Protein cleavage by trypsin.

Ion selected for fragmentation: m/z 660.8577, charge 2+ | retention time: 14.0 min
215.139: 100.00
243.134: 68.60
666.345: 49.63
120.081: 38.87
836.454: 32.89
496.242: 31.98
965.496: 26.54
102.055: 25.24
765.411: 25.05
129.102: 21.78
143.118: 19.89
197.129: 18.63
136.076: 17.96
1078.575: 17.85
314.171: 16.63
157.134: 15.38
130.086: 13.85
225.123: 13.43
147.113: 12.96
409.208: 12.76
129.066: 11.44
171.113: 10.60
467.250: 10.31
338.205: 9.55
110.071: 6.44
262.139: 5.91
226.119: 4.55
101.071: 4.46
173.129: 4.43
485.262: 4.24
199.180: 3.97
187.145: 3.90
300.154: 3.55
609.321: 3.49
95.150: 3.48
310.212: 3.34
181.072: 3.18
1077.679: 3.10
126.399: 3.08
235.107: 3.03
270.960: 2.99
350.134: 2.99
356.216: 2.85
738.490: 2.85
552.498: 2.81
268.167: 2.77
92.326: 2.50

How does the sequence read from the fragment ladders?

The precursor appears at m/z 660.8577 with charge 2+; its neutral mass is 1319.701 Da.

y-ion ladder, read starting at the C-terminus, from H2O plus a proton (19.018):
y1 147.113: +128.095 = K
y2 262.139: +115.026 = D
y3 409.208: +147.069 = F
y4 496.242: +87.034 = S
y5 609.321: +113.079 = L/I
y6 666.345: +57.024 = G
y7 765.411: +99.066 = V
y8 836.454: +71.043 = A
y9 965.496: +129.042 = E
y10 1078.575: +113.079 = L/I
Last y ion to whole peptide (MH+): 242.13 = possibly E + L/I, or K + N (order not shown)

b ladder (N-terminus first), start = proton (1.007):
b2 243.134: +242.127 = possibly E + L/I, or K + N (order not shown)
b3 356.216: +113.082 = L/I
b4 485.262: +129.046 = E

So far the sequence reads {242.127}LEAVGLSFDK, with masses in place of the unread parts. Mass does not tell L from I, so L stands for either.

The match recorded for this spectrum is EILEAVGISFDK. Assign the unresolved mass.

EI accounts for the 242.127 gap (calc. 242.127).
Whole peptide: calculated 1319.697 Da, measured 1319.701.

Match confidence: 99%
Assignments: a1 (102.055), immonium F (120.081), y1-H2O (129.102), y1-NH3 (130.086), internal AV-CO (143.118), y1 (147.113), internal AV (171.113), a2 (215.139), b2-H2O (225.123), internal SF (235.107), b2 (243.134), y2 (262.139), internal EAV (300.154), internal LEA (314.171), b3-H2O (338.205), internal SFD (350.134), b3 (356.216), y3 (409.208), b4-H2O (467.250), b4 (485.262), y4 (496.242), y5 (609.321), y6 (666.345), y7 (765.411), y8 (836.454), y9 (965.496), y10 (1078.575)